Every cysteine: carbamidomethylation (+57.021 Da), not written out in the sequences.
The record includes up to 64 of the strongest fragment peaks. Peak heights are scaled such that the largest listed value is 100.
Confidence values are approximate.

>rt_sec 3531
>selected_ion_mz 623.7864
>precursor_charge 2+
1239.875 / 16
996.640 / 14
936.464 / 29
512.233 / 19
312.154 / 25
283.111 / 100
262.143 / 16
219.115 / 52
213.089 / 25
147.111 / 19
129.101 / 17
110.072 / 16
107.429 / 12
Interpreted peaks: y1+ +K (147.11), y2+ +D (262.14), y4+ +SY (512.23), y8+ (936.46), y1-H2O+ (129.10), a2+ (283.11), int(PD) (213.09), int(PDV) (312.15)
Hits:
#1 M[+15.9949]YPDVLSYDK (90%)
PTMs: oxidation on M1
Precursor mass error: -0.4 ppm
Explained intensity: 69%
Order not fixed by the main ion series: M1-Y2, P3-L6, S7-Y8

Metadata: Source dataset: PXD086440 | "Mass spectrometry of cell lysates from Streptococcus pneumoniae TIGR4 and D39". Species listed for the study: Streptococcus pneumoniae TIGR4 and Streptococcus pneumoniae D39. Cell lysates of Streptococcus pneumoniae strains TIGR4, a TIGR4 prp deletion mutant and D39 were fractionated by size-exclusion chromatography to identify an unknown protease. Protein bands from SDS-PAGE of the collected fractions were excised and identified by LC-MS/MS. The sample: strain: TIGR4; genotype: wild type; material: cell lysate; extract: size-exclusion fractions 4-5, >10 kDa, SDS-PAGE band. Digestion of the proteins employed trypsin. Spectra from Q Exactive HF.